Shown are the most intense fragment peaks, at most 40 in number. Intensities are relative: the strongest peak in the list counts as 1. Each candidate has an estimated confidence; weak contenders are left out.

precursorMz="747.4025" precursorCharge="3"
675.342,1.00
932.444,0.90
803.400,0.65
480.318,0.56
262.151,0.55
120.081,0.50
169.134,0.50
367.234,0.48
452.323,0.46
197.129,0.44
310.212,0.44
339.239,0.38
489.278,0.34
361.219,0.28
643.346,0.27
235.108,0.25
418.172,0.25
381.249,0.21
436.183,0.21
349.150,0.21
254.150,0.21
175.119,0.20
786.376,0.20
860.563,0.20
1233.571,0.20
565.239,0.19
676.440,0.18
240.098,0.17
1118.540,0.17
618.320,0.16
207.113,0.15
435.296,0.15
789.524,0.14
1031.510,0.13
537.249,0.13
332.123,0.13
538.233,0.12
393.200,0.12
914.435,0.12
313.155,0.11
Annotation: {"120.081": "imm F", "169.134": "PV-CO internal", "175.119": "y1", "197.129": "PV internal", "254.150": "GPV internal", "262.151": "y2", "310.212": "PVI internal", "339.239": "a4", "361.219": "y3", "367.234": "b4", "381.249": "PVLA internal", "393.200": "y7-H2O 2+", "452.323": "a5", "480.318": "b5", "489.278": "y4", "618.320": "y5", "643.346": "PVLAFD internal", "675.342": "y6", "676.440": "b7", "786.376": "y7-NH3", "789.524": "b8", "803.400": "y7", "860.563": "b9", "914.435": "y8-H2O", "932.444": "y8", "1031.510": "y9", "1118.540": "y10", "1233.571": "y11"}
Best match: LGPVIPVLAFDSVEQGEQVSR
Chance of being right: 0.99
Elemental formula: C100H162N26O32
Error: +0.4 ppm
Matched intensity: 83%
Order not shown by the fragments: L1-V4, P6-V7

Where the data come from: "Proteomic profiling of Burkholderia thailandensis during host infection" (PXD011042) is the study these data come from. The study's record names Homo sapiens and Burkholderia thailandensis. Click reaction with biotin-alkyne and streptavidin enrichment; short SDS-PAGE lane cut into 10 bands, in-gel trypsin digestion; nanoLC C18 coupled to Q Exactive, data-dependent top-15, label-free spectral counting. The sample: extract: total lysate (input); fraction: gel band 9. The protease here was trypsin. The mass spectrometer was Q Exactive.